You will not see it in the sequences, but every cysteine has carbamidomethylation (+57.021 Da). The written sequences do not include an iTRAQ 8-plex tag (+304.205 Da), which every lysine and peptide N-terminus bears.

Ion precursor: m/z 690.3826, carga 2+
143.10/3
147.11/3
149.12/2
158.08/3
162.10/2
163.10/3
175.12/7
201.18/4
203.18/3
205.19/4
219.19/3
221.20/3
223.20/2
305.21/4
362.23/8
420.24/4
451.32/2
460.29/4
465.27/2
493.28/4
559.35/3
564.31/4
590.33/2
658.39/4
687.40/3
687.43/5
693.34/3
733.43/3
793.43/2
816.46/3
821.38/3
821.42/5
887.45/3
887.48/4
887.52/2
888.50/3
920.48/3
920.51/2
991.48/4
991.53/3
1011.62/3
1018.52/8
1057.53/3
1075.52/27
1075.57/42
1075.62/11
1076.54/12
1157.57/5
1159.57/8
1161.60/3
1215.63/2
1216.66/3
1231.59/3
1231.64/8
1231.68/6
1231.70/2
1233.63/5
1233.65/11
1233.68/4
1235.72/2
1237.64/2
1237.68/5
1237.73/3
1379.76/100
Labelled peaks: [(175.12, "y1"), (305.21, "cleaved tag"), (362.23, "b1"), (460.29, "y4"), (493.28, "b2"), (559.35, "y5"), (564.31, "b3"), (816.46, "y7"), (821.42, "b5"), (887.48, "y8"), (920.48, "b6"), (991.53, "b7"), (1018.52, "y9"), (1379.76, "parent")]
Shortlist:
1. GMAEQVAITR - 90%
Chemical formula: C51[13C]7H102N17[15N]O18S
Calculated mass: 1378.7545 Da
Precursor mass error: -2.8 ppm
Explained intensity: 38%
Precursor neutral mass: 1378.751 Da
Order not shown by the fragments: E4-Q5, I8-T9

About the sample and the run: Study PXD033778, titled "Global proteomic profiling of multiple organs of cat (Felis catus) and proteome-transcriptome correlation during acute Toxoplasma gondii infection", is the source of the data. The specimen is from Felis catus. The sample: time: 7 days post-infection. The proteins had been digested by trypsin. Measurements were performed with TripleTOF 5600 as the instrument.